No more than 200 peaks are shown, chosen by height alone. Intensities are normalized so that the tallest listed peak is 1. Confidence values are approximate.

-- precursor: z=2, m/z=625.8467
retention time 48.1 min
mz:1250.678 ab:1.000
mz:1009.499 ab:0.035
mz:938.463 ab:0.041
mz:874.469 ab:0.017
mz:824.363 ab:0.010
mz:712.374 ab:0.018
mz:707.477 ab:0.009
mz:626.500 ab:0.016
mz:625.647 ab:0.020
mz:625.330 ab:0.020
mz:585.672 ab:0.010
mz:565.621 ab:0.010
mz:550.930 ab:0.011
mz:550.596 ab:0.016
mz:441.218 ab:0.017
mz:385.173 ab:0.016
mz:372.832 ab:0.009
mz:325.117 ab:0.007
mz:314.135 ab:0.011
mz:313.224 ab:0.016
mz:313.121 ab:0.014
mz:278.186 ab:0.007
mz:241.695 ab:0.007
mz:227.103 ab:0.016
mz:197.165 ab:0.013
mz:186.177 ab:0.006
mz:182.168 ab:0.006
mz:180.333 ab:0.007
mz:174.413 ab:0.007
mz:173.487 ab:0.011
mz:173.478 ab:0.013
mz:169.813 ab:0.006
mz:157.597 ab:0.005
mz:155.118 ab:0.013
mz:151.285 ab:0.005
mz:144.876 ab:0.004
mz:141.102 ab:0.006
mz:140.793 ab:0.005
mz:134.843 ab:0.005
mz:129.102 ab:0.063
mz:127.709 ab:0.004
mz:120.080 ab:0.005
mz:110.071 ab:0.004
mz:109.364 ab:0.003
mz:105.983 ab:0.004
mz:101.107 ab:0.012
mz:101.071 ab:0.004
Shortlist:
1) KIAPESAIKFM(+15.99): highly likely
Molecular formula: C57H95N13O16S | Precursor mass error: +3.8 ppm | Intensity explained: 75% | Backbone bonds with an ion: 5 of 10 | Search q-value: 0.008 | Observed mass: 1249.679 Da | Residues whose order the peaks leave open: K1-I2, P4-E5, S6-I8, F10-M11
Ion assignments:
- 1250.678: prec+
- 938.463: y8+
- 1009.499: y9+
- 712.374: y6+
- 441.218: y3+
- 874.469: y8-CH4SO+
- 313.224: b3+
- 313.121: y2+
- 101.107: a1+
- 120.080: imm. F

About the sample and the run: Organism(s): Homo sapiens. The sample: run type: fraction series; strain: SK-N-MC expressing HLA-A*02:01; material: cells; health: Ewing sarcoma; treatment: untreated; extract: HLA class I peptides (bb7.2 immunoprecipitation); fraction: 4. Was there a digestion step? No, the peptides were measured without protease treatment. Acquisition instrument: Orbitrap Fusion.